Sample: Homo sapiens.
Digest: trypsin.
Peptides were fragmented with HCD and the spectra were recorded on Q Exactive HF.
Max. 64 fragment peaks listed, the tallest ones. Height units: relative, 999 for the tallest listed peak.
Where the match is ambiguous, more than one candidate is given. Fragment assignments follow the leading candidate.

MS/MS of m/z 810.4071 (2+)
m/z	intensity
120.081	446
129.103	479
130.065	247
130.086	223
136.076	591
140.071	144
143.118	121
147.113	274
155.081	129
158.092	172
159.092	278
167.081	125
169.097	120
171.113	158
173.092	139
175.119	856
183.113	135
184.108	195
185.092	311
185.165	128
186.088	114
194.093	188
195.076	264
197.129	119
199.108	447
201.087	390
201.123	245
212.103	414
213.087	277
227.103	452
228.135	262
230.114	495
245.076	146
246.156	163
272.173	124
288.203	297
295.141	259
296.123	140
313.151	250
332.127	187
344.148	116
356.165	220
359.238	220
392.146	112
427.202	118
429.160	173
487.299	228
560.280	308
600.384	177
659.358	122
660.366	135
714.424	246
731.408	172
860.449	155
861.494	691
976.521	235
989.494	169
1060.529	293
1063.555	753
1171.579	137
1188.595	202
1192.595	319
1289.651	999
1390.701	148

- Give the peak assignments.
  175.119 y1+, 288.203 y2+, 359.238 y3+, 487.299 y4+, 600.384 y5+, 714.424 y6+, 861.494 y7+, 976.521 y8+, 1063.555 y9+, 1192.595 y10+, 1289.651 y11+, 1390.701 y12+, 230.114 b2+, 158.092 y1-NH3+, 212.103 b2-H2O+, 213.087 b2-NH3+, 313.151 b3-H2O+, 171.113 int. TP-CO, 199.108 int. TP, 227.103 int. PE, 228.135 int. NL, 429.160 int. PESD, 120.081 immonium F

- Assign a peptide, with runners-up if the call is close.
  QTTPESDFNLQALR - 99%